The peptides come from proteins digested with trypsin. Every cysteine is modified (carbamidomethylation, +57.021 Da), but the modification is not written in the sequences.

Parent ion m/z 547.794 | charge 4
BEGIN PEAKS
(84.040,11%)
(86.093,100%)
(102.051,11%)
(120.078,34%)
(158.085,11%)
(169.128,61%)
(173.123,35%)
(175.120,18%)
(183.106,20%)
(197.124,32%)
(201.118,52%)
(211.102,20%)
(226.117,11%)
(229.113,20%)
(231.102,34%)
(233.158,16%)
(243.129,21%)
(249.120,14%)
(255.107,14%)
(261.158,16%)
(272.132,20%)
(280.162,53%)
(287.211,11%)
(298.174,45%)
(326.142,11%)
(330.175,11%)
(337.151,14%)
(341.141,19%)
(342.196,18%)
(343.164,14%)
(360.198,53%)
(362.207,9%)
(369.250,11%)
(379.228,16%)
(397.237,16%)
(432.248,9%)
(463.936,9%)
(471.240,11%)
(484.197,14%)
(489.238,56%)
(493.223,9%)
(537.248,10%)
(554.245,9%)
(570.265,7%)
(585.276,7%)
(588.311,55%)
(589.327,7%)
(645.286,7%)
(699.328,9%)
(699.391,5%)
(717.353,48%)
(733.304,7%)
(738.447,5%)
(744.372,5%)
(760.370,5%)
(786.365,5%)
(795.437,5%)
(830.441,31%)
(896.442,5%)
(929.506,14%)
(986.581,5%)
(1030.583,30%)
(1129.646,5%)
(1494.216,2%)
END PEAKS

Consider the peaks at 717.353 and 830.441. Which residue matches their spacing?
Peak-to-peak difference 113.088; matches leucine or isoleucine (L/I), residue mass 113.084.

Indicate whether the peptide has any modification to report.
No, nothing to report.

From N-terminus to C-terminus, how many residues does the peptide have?
20 residues long.

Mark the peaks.
489.238: y4
588.311: y5
280.162: int(SIP-18)
360.198: y3
717.353: y6
298.174: int(SIP)
120.078: immonium F
830.441: y7
272.132: y2-17
175.120: y1
233.158: a2
261.158: b2
343.164: y3-17
929.506: y8
471.240: y4-18
699.328: y6-18
362.207: b3
645.286: b6-18
1129.646: y10
744.372: b7-18

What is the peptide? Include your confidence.
IFTEDGVSIPVTVIEVEANR - 99%

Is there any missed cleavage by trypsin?
Count: 0.

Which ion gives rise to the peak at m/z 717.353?
Identity of m/z 717.353: y6 - the last 6 residues (EVEANR), charge 1+.